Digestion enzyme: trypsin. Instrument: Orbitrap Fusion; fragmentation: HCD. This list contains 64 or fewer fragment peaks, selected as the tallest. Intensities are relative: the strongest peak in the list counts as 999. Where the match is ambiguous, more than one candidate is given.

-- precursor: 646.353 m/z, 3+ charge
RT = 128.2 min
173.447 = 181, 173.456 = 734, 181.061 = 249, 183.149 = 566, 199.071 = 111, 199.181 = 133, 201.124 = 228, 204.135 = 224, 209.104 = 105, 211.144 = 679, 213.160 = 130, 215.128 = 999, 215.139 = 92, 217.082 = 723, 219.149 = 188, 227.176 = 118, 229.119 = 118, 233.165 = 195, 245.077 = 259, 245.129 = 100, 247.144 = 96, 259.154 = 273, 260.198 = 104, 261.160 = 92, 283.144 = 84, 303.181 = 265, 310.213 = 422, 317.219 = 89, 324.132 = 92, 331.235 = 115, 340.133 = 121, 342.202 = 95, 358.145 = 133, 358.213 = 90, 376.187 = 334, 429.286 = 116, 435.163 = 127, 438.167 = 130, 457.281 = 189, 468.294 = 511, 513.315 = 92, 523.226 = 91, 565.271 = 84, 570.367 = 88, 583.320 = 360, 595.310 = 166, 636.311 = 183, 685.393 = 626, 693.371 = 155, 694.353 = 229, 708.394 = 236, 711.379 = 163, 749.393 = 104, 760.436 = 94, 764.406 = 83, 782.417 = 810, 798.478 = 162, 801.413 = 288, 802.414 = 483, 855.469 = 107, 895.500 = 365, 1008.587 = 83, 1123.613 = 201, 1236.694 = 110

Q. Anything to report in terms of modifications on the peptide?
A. Yes, the peptide has deamidation on N13.

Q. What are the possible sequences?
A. DEPLVFLDIIAQN[Deamidated]HALK
Probability correct: 0.99

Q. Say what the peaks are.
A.
- y2, 260.198
- y3, 331.235
- y4, 468.294
- y5, 583.320
- y6, 711.379
- y7, 782.417
- y8, 895.500
- y9, 1008.587
- y10, 1123.613
- y11, 1236.694
- b2, 245.077
- y6-NH3, 694.353
- a2, 217.082
- internal PLV, 310.213
- internal N[Deamidated]HA, 324.132
- internal LDI, 342.202
- internal FLD, 376.187
- internal PLVF, 457.281
- internal PLVFL, 570.367
- internal PLVFLD, 685.393

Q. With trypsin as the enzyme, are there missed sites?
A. The peptide contains none.

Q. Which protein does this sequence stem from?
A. Cupin domain protein (pmi, D5RFS1), residues 136 to 152.

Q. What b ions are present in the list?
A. b2.